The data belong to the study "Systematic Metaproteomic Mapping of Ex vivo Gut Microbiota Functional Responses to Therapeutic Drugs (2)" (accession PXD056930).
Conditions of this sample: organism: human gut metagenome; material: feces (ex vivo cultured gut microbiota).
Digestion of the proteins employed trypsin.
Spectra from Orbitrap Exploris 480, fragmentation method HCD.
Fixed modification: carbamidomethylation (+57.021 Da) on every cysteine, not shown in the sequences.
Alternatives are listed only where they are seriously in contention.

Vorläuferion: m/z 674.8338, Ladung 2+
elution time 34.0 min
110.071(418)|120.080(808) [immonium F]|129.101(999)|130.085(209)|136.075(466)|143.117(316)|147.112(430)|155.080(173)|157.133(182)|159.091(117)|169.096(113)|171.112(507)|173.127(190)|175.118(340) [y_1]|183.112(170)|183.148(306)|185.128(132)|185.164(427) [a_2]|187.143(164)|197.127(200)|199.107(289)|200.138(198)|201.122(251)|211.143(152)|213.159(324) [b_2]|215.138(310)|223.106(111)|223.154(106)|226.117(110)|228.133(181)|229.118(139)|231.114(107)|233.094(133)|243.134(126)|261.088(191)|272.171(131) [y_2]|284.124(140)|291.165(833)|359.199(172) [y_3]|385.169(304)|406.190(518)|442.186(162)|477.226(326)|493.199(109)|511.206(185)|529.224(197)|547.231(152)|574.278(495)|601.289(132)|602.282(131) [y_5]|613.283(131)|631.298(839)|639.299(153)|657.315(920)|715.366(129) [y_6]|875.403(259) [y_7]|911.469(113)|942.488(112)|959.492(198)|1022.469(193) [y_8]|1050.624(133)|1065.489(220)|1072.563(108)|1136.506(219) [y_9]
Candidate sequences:
#1 VLNFCIQDSPR - confident
Elemental formula: C58H93N17O18S; Calculated monoisotopic mass: 1347.6605 Da; Precursor error: -5.5 ppm; Intensity explained: 18%; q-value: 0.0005; Observed mass: 1347.653 Da; Residues the ladder does not order: V1-L2, Q7-D8